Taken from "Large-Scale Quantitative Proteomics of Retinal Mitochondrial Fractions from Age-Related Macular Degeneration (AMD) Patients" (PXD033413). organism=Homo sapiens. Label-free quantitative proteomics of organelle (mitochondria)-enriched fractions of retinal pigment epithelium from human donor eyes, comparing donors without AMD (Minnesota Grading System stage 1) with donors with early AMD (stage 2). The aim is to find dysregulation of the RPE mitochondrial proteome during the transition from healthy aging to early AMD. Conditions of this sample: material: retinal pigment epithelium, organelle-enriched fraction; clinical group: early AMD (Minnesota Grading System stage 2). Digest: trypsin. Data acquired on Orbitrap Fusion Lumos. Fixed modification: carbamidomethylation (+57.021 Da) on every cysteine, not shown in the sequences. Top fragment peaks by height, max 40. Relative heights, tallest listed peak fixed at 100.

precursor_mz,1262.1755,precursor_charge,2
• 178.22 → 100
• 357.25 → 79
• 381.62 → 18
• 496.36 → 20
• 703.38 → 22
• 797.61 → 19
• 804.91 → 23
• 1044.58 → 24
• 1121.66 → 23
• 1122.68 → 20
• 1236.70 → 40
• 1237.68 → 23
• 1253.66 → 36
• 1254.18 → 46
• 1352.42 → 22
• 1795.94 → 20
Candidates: {"RPNVVLLLTDDQDEVLGGMTPLK": 0.90}
Theoretical neutral mass: 2522.3414 Da
Explained intensity: 46%
Backbone bonds with an ion: 6 of 22
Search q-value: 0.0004
From protein: N-acetylglucosamine-6-sulfatase (GNS, P15586)
Protein positions: 46-68
Protein's organism: Homo sapiens
Order not shown by the fragments: R1-D10, Q12-D13, V15-L16, G17-T20, P21-K23
Matched peaks:
• 178.22 → 100 ?
• 357.25 → 79 y3
• 381.62 → 18 ?
• 496.36 → 20 ?
• 703.38 → 22 y7
• 797.61 → 19 ?
• 804.91 → 23 b14(2+)
• 1044.58 → 24 y10
• 1121.66 → 23 b10
• 1122.68 → 20 ?
• 1236.70 → 40 b11
• 1237.68 → 23 ?
• 1253.66 → 36 p-17(2+)
• 1254.18 → 46 ?
• 1352.42 → 22 ?
• 1795.94 → 20 ?